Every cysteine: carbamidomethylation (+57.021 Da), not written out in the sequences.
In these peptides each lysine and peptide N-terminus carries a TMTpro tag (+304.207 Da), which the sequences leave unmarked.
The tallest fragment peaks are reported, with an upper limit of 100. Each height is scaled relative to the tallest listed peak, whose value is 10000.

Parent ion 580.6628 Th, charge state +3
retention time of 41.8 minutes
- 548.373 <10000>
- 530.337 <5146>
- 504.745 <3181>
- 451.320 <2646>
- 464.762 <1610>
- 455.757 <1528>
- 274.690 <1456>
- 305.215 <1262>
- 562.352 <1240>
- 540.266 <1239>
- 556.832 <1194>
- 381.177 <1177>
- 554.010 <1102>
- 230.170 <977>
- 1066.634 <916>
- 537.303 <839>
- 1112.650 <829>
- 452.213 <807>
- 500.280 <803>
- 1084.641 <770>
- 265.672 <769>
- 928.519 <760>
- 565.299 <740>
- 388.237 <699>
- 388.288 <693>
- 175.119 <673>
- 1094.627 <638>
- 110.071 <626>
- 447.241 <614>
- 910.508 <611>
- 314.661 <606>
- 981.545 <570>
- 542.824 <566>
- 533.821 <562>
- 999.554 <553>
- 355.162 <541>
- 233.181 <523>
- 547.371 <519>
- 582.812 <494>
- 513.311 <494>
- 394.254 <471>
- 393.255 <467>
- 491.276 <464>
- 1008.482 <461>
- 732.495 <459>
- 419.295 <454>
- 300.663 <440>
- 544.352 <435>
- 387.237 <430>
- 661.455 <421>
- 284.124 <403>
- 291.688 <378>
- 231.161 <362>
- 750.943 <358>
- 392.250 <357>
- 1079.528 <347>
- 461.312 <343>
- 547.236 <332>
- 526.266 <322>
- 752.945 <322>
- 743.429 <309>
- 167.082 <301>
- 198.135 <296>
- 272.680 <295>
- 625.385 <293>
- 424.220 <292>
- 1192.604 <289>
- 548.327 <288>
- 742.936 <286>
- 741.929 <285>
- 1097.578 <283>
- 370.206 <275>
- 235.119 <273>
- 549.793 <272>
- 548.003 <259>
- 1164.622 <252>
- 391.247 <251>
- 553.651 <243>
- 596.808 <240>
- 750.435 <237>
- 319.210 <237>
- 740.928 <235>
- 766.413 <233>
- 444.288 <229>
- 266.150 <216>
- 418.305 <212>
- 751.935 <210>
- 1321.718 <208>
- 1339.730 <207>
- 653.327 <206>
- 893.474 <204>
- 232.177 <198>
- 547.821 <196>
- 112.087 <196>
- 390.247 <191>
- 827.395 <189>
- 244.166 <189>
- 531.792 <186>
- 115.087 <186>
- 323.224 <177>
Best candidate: RS[Phospho]PPADAIPK
Match confidence: secure
Lower-ranked matches: none found
PTMs: phosphorylation on S2
Monoisotopic mass: 1738.9628 Da
Explained intensity: 57%
Protein match: Regulator of chromosome condensation (RCC1, P18754)
Residues: 10-19
Species: Homo sapiens
Observed mass: 1738.967 Da
Fragment matches: R-NH3 immonium (112.09), b(1)++ (231.16), b(2)-H3PO4++ (265.67), int PPA (266.15), y(2)++ (274.69), int PAD (284.12), whole tag (305.22), b(2)++ (314.66), int PADA (355.16), int PPAD (381.18), y(1) (451.32), int PPADA (452.21), b(6)-H3PO4++ (455.76), b(1) (461.31), b(7)-H3PO4++ (491.28), b(6)++ (504.75), b(2)-H3PO4 (530.34), b(7)++ (540.27), b(8)-H3PO4++ (547.82), precursor-H3PO4+++ (548.00), y(8)-NH3++ (548.33), y(2) (548.37), y(8)++ (556.83), int PPADAI (565.30), b(8)++ (596.81), y(3) (661.46), y(4) (732.50), b(6)-H3PO4 (910.51), b(7)-H3PO4 (981.55), b(6) (1008.48), b(7) (1079.53), b(8)-H3PO4 (1094.63), b(8) (1192.60)

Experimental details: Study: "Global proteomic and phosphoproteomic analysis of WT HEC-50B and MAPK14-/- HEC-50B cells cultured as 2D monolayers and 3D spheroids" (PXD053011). The sample is from Homo sapiens. Recorded for this sample: strain: HEC-50B; material: cells; time: 12 days culture; extract: phosphopeptides (Fe-NTA enrichment); mixed conditions: wild type and MAPK14 knockout, 2D monolayer and 3D spheroid; fraction: 1. enzyme=trypsin. Instrument = Orbitrap Exploris 480; fragmentation = HCD.